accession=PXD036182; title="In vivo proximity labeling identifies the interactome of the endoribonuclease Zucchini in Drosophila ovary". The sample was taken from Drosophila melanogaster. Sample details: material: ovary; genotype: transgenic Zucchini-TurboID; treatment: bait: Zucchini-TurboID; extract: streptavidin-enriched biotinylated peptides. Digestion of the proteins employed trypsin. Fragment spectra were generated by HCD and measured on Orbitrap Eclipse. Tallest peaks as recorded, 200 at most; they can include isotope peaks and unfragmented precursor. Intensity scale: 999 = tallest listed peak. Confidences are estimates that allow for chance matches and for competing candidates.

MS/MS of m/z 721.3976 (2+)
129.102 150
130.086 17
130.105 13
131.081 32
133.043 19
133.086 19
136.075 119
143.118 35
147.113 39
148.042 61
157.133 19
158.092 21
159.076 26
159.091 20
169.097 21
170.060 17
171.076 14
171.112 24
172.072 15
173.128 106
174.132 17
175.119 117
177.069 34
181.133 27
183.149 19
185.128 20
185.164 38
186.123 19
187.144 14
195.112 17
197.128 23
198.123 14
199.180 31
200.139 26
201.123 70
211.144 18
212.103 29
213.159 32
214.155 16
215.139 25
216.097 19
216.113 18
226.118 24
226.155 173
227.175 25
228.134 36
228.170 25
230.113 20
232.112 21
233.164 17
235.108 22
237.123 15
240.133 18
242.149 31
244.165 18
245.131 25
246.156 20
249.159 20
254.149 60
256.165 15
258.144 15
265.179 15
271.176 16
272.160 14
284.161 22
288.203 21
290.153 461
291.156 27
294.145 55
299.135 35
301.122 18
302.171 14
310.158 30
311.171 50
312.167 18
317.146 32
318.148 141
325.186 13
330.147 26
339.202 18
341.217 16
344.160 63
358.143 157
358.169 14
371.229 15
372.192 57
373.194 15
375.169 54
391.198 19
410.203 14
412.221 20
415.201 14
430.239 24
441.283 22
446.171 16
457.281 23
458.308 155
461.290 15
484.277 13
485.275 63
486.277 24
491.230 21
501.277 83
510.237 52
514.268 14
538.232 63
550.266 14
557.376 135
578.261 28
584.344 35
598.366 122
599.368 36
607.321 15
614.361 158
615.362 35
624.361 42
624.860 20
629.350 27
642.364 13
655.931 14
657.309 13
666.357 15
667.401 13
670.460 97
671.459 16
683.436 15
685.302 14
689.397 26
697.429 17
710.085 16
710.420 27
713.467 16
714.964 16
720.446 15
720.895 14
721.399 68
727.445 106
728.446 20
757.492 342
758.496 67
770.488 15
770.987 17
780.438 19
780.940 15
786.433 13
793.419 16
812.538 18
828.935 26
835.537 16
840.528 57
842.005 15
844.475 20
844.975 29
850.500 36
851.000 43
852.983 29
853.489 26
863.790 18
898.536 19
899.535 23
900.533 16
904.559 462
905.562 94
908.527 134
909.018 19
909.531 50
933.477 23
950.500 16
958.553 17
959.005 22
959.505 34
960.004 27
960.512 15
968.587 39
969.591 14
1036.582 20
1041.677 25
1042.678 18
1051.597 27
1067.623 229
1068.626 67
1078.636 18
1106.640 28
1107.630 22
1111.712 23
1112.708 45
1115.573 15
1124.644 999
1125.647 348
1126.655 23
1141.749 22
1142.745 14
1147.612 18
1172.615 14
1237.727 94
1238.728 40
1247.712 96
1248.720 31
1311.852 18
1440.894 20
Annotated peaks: 175.119 -> y1 | 288.203 -> y2 | 458.308 -> y4 | 557.376 -> y5 | 670.460 -> y6 | 757.492 -> y7 | 904.559 -> y8 | 1067.623 -> y9 | 1124.644 -> y10 | 1237.727 -> y11 | 318.148 -> b2 | 375.169 -> b3 | 538.232 -> b4 | 685.302 -> b5 | 158.092 -> y1-NH3 | 271.176 -> y2-NH3 | 441.283 -> y4-NH3 | 1106.640 -> y10-H2O | 254.149 -> b2-CH4SO | 311.171 -> b3-CH4SO | 177.069 -> a1 | 290.153 -> a2 | 510.237 -> a4 | 657.309 -> a5 | 689.397 -> parent-CH4SO++ | 721.399 -> parent++ | 143.118 -> internal LG-CO | 171.112 -> internal LG | 173.128 -> internal SL-CO | 185.164 -> internal LV-CO | 199.180 -> internal LL-CO | 201.123 -> internal SL | 213.159 -> internal LV | 227.175 -> internal LL | 235.108 -> internal FS | 136.075 -> imm(Y) | 174.132 -> internal SL-CO 13C | 291.156 -> a2 13C | 671.459 -> y6 13C | 758.496 -> y7 13C | 905.562 -> y8 13C | 1068.626 -> y9 13C | 1125.647 -> y10 13C | 1126.655 -> y10 13C2 | 1238.728 -> y11 13C
Rank 1: [+57.0215]-M[+15.9949]LGYFSLVGLLR
P(correct): 0.90
Mods: carbamidomethylation on the N-terminus and oxidation on M1
Formula: C67H108N16O17S
Mass error: +0.5 ppm
Cleavages seen: 10 of 11
Neutral mass: 1440.781 Da